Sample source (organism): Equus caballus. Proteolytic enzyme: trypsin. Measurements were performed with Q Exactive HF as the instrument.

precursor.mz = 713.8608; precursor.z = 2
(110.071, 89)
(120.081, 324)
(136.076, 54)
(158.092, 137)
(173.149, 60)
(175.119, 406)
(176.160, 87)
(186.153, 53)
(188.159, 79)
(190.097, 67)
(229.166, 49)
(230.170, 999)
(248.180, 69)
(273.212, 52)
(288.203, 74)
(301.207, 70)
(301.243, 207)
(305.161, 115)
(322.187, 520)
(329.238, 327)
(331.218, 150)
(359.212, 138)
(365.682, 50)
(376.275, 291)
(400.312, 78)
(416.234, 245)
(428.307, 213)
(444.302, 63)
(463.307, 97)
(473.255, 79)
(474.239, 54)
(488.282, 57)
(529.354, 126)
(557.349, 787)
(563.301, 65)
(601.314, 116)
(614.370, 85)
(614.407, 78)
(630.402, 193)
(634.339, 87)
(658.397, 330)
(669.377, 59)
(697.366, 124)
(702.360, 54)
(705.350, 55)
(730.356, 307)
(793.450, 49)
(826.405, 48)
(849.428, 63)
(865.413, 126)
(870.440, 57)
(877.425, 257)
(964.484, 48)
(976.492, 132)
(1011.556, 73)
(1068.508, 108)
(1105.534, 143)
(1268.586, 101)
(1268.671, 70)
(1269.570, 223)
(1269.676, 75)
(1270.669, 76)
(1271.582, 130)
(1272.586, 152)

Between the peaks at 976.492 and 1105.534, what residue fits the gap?
The gap is 129.042, which matches glutamate (E), residue mass 129.043.

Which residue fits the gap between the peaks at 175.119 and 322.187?
Gap: 147.068 | Match: phenylalanine (F) | Residue mass: 147.068

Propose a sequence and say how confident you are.
(tmt)-ENQEFVEFR [secure, 99%]

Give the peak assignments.
120.081 = Imm-F, 158.092 = y1-NH3, 175.119 = y1, 230.170 = tag ion, 305.161 = y2-NH3, 322.187 = y2, 331.218 = a1, 359.212 = b1, 473.255 = b2, 601.314 = b3, 697.366 = y5, 702.360 = a4, 705.350 = prec-NH3++, 730.356 = b4, 826.405 = y6, 849.428 = a5, 877.425 = b5, 976.492 = b6, 1068.508 = y8, 1105.534 = b7

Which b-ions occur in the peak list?
b1, b2, b3, b4, b5, b6 and b7.

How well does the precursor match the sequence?
The expected m/z is 713.8618, making the error -1.5 ppm.

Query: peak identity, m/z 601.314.
m/z 601.314 is labelled b3, which refers to the first 3 residues (ENQ), charge 1+.

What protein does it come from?
Nipsnap homolog 2 (NIPSNAP2, F6SCB6), residues 236 to 244; it is shared, with other genes numbering 1.